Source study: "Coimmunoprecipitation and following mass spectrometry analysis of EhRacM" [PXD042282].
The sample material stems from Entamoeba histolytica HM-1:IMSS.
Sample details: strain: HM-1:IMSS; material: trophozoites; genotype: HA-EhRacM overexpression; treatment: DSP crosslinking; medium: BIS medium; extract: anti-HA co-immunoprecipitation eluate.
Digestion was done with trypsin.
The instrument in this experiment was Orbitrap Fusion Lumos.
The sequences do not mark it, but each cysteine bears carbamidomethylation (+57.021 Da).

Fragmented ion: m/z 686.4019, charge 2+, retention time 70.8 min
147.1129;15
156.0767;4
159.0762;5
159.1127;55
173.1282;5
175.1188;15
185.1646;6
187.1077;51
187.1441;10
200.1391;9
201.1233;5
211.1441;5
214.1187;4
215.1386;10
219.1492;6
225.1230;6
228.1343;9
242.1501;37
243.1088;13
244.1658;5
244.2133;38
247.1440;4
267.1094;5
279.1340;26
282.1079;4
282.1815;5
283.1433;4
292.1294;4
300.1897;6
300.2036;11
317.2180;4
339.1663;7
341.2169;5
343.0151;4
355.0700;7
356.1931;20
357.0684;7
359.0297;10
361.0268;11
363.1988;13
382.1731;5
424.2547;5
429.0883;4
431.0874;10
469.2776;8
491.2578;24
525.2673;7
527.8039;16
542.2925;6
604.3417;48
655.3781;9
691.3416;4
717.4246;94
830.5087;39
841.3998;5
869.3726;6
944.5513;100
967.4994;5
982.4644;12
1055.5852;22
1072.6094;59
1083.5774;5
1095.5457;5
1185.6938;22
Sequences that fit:
  SVIQNIIIQSTR [99%]
Precursor mass error: +0.8 ppm
Bond coverage: 9 of 11
Order not shown by the fragments: S1-V2, S10-T11
Ion assignments: 159.1127 [a2] | 175.1188 [y1] | 187.1077 [b2] | 200.1391 [NI-CO internal] | 228.1343 [NI internal] | 242.1501 [IQ internal] | 243.1088 [QN internal] | 282.1815 [b3-H2O] | 300.1897 [b3] | 341.2169 [VIQ internal] | 356.1931 [IQN internal] | 363.1988 [y3] | 469.2776 [IQNI internal] | 491.2578 [y4] | 525.2673 [b5-NH3] | 527.8039 [y9-H2O 2+] | 542.2925 [b5] | 604.3417 [y5] | 655.3781 [b6] | 717.4246 [y6] | 830.5087 [y7] | 944.5513 [y8] | 1055.5852 [y9-NH3] | 1072.6094 [y9] | 1185.6938 [y10]